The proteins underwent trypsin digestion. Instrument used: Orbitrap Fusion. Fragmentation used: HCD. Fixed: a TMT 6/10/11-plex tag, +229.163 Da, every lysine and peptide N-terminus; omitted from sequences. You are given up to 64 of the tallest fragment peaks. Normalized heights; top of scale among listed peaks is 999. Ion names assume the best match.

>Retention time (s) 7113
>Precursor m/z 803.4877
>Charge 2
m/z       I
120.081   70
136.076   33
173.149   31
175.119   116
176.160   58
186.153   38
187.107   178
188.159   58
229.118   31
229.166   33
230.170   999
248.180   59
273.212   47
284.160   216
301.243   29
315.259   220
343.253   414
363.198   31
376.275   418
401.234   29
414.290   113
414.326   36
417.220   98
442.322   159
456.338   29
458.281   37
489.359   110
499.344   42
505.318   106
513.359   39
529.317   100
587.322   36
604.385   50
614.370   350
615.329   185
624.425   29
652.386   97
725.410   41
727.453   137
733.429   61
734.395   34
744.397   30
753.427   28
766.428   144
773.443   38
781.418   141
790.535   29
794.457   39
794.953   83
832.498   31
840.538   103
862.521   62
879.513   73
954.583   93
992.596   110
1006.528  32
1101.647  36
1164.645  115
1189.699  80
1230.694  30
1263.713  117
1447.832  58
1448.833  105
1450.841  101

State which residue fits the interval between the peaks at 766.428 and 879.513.
Difference 113.085, in line with leucine or isoleucine (L/I) (residue mass 113.084).

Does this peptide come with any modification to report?
No, nothing to report.

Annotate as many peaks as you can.
120.08  F immonium
229.12  int(DL)
230.17  intact tag
315.26  a1
343.25  b1
376.28  y1
414.33  a2
442.32  b2
499.34  b3
505.32  y2
614.37  b4
652.39  y3
727.45  b5
766.43  y4
840.54  b6
879.51  y5
954.58  b7
992.60  y6
1101.65  b8
1164.65  y8
1230.69  b9
1263.71  y9

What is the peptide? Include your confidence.
IVGDLLNFEK, confident

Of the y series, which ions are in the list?
y1, y2, y3, y4, y5, y6, y8 and y9.

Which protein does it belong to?
DUF229 domain containing protein (gi21430910, Q86BL8), residues 387 to 396.

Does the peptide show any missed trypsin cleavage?
The peptide contains none.